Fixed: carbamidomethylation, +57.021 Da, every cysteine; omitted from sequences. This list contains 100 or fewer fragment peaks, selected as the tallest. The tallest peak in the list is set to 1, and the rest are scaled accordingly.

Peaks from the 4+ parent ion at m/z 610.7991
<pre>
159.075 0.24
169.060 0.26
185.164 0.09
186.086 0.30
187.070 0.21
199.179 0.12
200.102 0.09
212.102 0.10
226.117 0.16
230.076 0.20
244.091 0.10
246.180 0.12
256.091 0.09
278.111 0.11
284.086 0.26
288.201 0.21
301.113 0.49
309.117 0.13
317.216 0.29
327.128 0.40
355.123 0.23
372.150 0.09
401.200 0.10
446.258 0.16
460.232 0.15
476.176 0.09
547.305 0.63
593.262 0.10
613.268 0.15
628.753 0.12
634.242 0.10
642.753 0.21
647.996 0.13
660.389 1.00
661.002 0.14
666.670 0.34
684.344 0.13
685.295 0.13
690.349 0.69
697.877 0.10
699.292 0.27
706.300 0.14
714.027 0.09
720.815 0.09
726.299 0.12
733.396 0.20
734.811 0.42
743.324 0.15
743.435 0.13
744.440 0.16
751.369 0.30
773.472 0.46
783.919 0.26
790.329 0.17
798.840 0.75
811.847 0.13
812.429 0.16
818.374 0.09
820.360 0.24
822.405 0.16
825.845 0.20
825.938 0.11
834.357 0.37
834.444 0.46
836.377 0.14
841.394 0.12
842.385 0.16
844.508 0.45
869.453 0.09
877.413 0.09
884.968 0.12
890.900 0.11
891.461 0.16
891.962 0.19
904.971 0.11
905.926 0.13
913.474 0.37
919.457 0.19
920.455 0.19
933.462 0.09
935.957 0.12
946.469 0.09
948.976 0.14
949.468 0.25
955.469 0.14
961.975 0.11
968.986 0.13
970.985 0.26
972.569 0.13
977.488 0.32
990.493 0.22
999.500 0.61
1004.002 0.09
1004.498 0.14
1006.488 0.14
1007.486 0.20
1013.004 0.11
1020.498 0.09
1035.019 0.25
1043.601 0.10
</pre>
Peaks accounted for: nothing assigned
Assignment: no confident match
Precursor neutral mass: 2439.167 Da

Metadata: Protein digestion was performed with trypsin. The mass spectrometer used was Orbitrap Fusion Lumos, with HCD as the fragmentation method.